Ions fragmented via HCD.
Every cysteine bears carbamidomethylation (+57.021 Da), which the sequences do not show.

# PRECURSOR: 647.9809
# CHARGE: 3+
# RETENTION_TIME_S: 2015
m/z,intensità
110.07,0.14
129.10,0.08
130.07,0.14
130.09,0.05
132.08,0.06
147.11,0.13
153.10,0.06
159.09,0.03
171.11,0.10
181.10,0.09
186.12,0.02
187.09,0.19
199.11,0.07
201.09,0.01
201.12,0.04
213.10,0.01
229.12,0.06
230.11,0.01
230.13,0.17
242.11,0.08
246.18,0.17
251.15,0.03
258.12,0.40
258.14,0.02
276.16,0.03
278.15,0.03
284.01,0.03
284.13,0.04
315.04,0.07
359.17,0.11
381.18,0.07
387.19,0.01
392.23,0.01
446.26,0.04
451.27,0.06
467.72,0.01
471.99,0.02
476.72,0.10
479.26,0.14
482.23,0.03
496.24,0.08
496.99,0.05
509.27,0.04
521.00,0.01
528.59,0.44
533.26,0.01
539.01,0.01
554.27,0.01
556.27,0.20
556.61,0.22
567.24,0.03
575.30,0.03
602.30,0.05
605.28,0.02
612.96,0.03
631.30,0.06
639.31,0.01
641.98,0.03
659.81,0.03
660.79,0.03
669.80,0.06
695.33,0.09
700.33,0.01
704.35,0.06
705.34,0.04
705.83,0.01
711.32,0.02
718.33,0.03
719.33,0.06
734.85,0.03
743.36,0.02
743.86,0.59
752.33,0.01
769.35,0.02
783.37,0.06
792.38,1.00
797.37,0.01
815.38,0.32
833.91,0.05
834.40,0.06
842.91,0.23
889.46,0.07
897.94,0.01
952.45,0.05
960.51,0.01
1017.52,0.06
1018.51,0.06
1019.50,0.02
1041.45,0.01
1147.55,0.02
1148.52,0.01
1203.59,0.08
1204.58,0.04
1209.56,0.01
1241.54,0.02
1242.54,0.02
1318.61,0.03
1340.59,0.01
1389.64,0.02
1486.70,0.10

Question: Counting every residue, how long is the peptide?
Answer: Its length is 19 residues.

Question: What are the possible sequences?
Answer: AWTPPADGEGAGKEEAEVK - 99%

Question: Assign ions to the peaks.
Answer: y1 (147.11) | y2 (246.18) | y4 (446.26) | y6 (704.35) | y8 (889.46) | y9 (960.51) | y10 (1017.52) | y10(2+) (509.27) | y12 (1203.59) | y12(2+) (602.30) | y13 (1318.61) | y13(2+) (659.81) | y14 (1389.64) | y14(2+) (695.33) | y15 (1486.70) | y15(2+) (743.86) | y16(2+) (792.38) | y16(3+) (528.59) | y17(2+) (842.91) | b2 (258.12) | b3 (359.17) | y1-18 (129.10) | y1-17 (130.09) | y15-18(2+) (734.85) | y16-18(2+) (783.37) | y17-18(2+) (833.91) | y17-17(2+) (834.40) | a2 (230.13) | precursor-18(3+) (641.98) | int. TP-28 (171.11) | int. TP-18 (181.10) | int. GK (186.12) | int. TP (199.11) | int. EA (201.09) | int. EV-28 (201.12) | int. EV (229.12) | int. KE (258.14) | int. PAD (284.13) | int. PPAD (381.18) | int. KEE (387.19) | int. PPADGE (567.24) | imm(W) (159.09)